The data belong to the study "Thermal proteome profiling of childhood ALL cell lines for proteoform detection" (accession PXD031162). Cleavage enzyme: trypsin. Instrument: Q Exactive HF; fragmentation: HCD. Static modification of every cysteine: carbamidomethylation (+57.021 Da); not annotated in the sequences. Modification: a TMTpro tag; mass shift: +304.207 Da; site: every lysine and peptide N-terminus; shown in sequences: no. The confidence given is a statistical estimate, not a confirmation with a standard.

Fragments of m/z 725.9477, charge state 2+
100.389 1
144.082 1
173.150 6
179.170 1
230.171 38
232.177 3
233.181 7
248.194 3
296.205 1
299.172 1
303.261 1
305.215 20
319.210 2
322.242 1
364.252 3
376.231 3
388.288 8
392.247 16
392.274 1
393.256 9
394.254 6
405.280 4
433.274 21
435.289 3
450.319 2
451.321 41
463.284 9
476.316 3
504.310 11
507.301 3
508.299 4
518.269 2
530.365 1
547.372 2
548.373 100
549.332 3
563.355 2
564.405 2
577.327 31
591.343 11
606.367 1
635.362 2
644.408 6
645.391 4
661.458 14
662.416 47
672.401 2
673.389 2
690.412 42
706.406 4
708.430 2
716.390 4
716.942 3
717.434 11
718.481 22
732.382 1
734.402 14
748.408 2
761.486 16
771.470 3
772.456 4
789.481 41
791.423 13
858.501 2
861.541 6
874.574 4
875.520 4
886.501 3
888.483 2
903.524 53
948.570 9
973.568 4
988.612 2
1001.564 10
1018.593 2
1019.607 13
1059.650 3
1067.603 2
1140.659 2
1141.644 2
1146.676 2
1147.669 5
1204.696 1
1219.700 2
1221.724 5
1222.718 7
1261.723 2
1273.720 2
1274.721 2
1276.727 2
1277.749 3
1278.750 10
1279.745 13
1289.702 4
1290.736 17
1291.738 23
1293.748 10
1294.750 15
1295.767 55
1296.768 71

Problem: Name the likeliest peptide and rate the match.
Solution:
- SANLVNPK (confidence 99%)

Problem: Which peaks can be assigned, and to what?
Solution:
299.172  internal ANL
305.215  cleaved tag
364.252  a1
392.247  b1
435.289  a2
451.321  y1
463.284  b2
530.365  y2-18
548.373  y2
549.332  a3
577.327  b3
644.408  y3-18
645.391  y3-17
662.416  y3
672.401  b4-18
673.389  b4-17
690.412  b4
716.942  p-18^2
717.434  p-17^2
761.486  y4
771.470  b5-18
772.456  b5-17
789.481  b5
874.574  y5
886.501  b6-17
903.524  b6
988.612  y6
1059.650  y7

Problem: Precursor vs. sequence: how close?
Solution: The deviation from the calculated m/z of 725.9473 is +0.5 ppm.

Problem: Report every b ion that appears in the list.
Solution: b1, b2, b3, b4, b5 and b6.

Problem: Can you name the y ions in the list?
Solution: y1, y2, y3, y4, y5, y6 and y7.

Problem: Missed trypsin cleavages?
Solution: No site was missed.